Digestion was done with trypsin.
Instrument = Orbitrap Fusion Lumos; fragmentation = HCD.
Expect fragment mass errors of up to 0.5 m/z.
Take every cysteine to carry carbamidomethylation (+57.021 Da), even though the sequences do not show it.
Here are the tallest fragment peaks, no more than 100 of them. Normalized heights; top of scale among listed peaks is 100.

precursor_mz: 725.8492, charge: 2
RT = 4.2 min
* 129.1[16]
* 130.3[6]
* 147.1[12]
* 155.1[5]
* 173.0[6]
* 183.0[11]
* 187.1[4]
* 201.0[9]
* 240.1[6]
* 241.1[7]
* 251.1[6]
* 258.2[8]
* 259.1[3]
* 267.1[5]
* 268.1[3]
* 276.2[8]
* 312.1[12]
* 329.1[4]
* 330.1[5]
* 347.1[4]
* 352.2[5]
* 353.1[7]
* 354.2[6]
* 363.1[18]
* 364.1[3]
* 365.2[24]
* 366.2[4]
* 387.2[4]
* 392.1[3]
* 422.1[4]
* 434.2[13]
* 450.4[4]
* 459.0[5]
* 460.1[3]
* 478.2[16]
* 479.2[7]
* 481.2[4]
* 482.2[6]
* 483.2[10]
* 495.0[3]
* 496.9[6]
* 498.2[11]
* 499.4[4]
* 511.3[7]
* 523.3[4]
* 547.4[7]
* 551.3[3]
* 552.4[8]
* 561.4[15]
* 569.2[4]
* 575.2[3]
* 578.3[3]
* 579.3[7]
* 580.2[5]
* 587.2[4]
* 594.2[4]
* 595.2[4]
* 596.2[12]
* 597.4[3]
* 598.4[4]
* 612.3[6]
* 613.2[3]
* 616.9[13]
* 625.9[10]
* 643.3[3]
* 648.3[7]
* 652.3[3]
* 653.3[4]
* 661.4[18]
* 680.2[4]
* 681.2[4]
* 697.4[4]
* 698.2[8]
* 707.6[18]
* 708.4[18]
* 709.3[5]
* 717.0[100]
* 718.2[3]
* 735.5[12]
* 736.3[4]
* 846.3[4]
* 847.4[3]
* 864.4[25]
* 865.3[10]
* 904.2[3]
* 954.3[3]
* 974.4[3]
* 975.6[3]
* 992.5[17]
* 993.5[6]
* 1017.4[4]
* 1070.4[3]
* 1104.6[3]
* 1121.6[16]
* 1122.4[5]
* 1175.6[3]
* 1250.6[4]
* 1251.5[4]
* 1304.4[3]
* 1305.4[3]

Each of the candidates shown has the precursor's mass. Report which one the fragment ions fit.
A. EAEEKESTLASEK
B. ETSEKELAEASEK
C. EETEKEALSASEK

A, sequence EAEEKESTLASEK.

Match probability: 0.99
Matched peaks: y_1 (147.1) | y_2 (276.2) | y_3 (363.1) | y_4 (434.2) | y_5 (547.4) | y_6 (648.3) | y_7 (735.5) | y_8 (864.4) | y_9 (992.5) | y_10 (1121.6) | y_10(2+) (561.4) | y_11 (1250.6) | y_11(2+) (625.9) | y_12(2+) (661.4) | b_2 (201.0) | b_3 (330.1) | b_5 (587.2) | b_9 (1017.4) | b_11 (1175.6) | y_1-H2O (129.1) | y_2-H2O (258.2) | y_8-H2O (846.3) | y_9-H2O (974.4) | y_10-NH3 (1104.6) | y_11-H2O(2+) (616.9) | b_2-H2O (183.0) | b_3-H2O (312.1) | b_5-H2O (569.2) | b_6-H2O (698.2) | a_2 (173.0) | prec-H2O(2+) (717.0) | y_3 iso1 (364.1) | y_7 iso1 (736.3) | y_8 iso1 (865.3) | y_9 iso1 (993.5) | y_10 iso1 (1122.4)